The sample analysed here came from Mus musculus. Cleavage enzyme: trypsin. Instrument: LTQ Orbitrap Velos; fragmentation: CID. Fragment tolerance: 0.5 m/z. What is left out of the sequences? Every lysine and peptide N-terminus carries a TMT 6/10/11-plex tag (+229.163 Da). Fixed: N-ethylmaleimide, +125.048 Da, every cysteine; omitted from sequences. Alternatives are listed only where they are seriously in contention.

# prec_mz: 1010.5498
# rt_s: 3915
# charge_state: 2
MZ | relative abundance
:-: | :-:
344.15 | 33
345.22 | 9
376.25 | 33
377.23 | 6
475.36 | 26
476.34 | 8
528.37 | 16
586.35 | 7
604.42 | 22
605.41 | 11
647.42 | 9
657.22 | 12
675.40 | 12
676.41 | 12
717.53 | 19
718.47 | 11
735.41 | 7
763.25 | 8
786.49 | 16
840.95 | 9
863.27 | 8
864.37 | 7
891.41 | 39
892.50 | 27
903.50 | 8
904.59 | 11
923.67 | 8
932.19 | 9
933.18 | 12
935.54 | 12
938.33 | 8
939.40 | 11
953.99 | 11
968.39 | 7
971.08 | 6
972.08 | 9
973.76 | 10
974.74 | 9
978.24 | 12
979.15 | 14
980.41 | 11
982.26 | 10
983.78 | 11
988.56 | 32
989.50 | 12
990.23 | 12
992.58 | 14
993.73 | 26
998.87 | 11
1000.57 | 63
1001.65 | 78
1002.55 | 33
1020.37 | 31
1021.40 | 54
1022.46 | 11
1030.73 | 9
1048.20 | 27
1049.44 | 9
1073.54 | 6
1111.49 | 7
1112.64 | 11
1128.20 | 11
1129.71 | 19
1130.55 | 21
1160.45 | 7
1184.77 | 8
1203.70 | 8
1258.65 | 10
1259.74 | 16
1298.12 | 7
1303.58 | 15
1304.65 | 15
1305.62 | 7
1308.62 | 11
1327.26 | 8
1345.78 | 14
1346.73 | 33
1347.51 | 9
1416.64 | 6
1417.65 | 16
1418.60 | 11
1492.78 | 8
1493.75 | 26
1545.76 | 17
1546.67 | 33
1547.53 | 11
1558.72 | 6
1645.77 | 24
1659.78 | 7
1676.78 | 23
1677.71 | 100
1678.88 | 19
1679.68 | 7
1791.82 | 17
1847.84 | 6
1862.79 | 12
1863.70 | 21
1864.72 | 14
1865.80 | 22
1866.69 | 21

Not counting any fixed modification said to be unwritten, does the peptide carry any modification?
No, none.

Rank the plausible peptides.
#1 NPSFSEEPWLEVK [confident, 99%]

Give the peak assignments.
344.15  b1
376.25  y1
377.23  y1 isotope
475.36  y2
476.34  y2 isotope
528.37  b3
586.35  y3-H2O
604.42  y3
605.41  y3 isotope
647.42  a4
675.40  b4
717.53  y4
718.47  y4 isotope
891.41  b6
892.50  b6 isotope
903.50  y5
1000.57  y6
1001.65  precursor-H2O²⁺
1020.37  b7
1111.49  y7-H2O
1112.64  y7-NH3
1129.71  y7
1258.65  y8
1303.58  b9
1304.65  b9 isotope
1345.78  y9
1416.64  b10
1492.78  y10
1545.76  b11
1659.78  y12-NH3
1676.78  y12

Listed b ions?
b1, b3, b4, b6, b7, b9, b10 and b11.

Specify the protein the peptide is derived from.
Nesprin-2 (Syne2, Q6ZWQ0), residues 2205 to 2217.

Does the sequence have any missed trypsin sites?
No.

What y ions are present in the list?
y1, y2, y3, y4, y5, y6, y7, y8, y9, y10 and y12.